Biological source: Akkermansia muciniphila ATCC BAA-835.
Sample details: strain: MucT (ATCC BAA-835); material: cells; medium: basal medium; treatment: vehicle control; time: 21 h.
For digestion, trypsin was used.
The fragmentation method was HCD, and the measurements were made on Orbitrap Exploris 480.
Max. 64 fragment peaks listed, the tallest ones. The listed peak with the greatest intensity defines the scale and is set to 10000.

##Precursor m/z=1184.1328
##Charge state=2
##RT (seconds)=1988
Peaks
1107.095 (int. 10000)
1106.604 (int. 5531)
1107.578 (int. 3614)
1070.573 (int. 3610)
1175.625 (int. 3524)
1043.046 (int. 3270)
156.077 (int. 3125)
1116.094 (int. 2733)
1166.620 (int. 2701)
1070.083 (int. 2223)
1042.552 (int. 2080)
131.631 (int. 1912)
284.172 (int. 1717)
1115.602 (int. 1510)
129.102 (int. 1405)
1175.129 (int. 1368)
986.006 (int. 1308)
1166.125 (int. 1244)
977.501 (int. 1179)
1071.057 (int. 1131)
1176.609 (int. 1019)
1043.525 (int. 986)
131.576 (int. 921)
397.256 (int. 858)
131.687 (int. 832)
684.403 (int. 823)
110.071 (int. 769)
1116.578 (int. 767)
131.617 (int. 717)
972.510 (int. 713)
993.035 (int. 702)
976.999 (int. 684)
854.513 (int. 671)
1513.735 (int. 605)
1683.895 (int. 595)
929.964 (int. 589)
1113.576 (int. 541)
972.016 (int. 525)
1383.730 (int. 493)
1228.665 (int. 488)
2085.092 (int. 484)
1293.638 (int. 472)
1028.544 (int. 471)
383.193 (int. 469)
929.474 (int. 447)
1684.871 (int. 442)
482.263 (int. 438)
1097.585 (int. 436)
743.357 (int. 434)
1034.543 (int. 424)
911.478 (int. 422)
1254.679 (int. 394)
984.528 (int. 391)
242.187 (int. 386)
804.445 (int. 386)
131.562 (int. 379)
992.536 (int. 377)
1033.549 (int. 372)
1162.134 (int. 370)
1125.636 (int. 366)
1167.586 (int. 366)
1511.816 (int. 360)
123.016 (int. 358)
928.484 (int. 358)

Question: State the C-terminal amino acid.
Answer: It is histidine (H).

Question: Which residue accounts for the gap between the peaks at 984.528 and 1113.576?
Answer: The gap comes to 129.048. The residue that fits is glutamate (E), residue mass 129.043.

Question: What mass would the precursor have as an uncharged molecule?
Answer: 2366.251 Da, i.e. (m/z − 1.00728) × 2.

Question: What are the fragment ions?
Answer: y1 +H = 156.077, y2 +K = 284.172, y3 +L = 397.256, y6 +SSL = 684.403, y8 +AV = 854.513, y10 +RD = 1125.636, y11 +E = 1254.679, y12 +E = 1383.730, y13 +K = 1511.816, y18^2 = 1034.543, y19^2 +A = 1070.083, b7 = 743.357, b9 +LK = 984.528, b10 +E = 1113.576, b13 +ERD = 1513.735, b17^2 = 929.474, b18^2 +L = 986.006, b19^2 +L = 1042.552, b20^2 +K = 1106.604, y14-NH3^2 = 804.445, b4-H2O = 383.193, b5-H2O = 482.263, b18-H2O^2 = 976.999, b18-NH3^2 = 977.501, b19-H2O^2 = 1033.549, b20-H2O^2 = 1097.585, parent-H2O^2 = 1175.129, parent-NH3^2 = 1175.625, internal LK = 242.187, imm(H) = 110.071, b19^2 13C = 1043.046

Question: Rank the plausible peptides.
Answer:
#1 IDATVNELKEERDAVSSLLKH (99%)

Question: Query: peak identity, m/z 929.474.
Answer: The peak at m/z 929.474 is the ion b17^2, which here means the first 17 residues (IDATVNELKEERDAVSS), charge 2+.